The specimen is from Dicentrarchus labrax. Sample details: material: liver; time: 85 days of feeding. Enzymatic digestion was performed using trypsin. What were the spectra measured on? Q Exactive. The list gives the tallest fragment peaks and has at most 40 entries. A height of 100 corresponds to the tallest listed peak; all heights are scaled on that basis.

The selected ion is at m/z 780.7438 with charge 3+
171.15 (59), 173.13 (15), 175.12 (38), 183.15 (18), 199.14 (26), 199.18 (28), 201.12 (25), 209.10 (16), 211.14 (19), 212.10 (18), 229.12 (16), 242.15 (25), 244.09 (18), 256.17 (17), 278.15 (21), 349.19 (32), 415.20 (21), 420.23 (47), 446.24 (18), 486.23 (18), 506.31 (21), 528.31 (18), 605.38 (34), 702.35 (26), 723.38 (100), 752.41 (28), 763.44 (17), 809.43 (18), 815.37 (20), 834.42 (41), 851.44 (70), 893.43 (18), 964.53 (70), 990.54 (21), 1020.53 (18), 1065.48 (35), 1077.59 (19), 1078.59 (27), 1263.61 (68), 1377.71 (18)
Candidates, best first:
1. VVGLHVM(ox)GPNAGDILQGFVAAMK	99%
Theoretical neutral mass: 2339.2130 Da | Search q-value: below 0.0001 | Source protein: Thioredoxin reductase 1, cytoplasmic (LOC127358961, A0A8P4K6V0) | Position in protein: 459-481 | Protein's organism: Dicentrarchus labrax | Order taken from the database: L4-H5, P9-N10, A11-D13, G17-V19, M22-K23
Ion assignments: 278.15 -> y2 | 349.19 -> y3 | 420.23 -> y4 | 723.38 -> y7 | 851.44 -> y8 | 964.53 -> y9 | 199.14 -> b2 | 256.17 -> b3 | 506.31 -> b5 | 605.38 -> b6 | 752.41 -> b7 | 809.43 -> b8 | 1020.53 -> b10 | 1263.61 -> b13 | 834.42 -> y8-NH3 | 171.15 -> a2 | 201.12 -> internal DI-CO | 212.10 -> internal PN | 229.12 -> internal DI | 242.15 -> internal LQ | 244.09 -> internal AGD | 446.24 -> internal LQGF